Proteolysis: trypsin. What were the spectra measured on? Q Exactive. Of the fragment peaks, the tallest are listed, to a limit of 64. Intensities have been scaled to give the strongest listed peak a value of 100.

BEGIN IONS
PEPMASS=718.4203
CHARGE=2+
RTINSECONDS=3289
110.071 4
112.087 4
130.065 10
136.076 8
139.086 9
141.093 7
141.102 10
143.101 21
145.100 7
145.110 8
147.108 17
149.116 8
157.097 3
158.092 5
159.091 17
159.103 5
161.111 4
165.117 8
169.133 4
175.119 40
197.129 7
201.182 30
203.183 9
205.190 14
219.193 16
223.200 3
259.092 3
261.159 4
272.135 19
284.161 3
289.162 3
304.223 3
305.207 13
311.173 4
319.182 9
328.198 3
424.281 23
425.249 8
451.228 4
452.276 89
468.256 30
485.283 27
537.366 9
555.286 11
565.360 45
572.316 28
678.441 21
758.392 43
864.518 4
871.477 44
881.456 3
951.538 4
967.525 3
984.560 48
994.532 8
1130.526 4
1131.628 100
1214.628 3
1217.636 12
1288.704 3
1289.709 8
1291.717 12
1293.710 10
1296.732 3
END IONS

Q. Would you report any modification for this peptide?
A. Yes, report an iTRAQ 8-plex tag on the N-terminus.

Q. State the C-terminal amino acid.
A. Arginine, written R.

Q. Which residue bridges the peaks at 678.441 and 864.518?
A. The residue matching the gap of 186.077 is tryptophan (W), residue mass 186.079.

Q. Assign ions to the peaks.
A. {"175.119": "y1", "289.162": "y2", "485.283": "y4", "572.316": "y5", "758.392": "y6", "871.477": "y7", "984.560": "y8", "452.276": "b1", "565.360": "b2", "678.441": "b3", "864.518": "b4", "158.092": "y1-NH3", "272.135": "y2-NH3", "468.256": "y4-NH3", "555.286": "y5-NH3", "967.525": "y8-NH3", "424.281": "a1", "537.366": "a2", "169.133": "internal-PV-CO", "197.129": "internal-PV", "284.161": "internal-SPV", "311.173": "internal-PVN", "112.087": "immonium R-NH3", "159.091": "immonium W"}

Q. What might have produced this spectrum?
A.
1) (itraq8)-FIIWSPVNR, 0.99

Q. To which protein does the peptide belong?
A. Glutathione peroxidase (B5AAW7), residues 140 to 148; number of other genes with the same peptide: 2.

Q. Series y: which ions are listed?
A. y1, y2, y4, y5, y6, y7 and y8.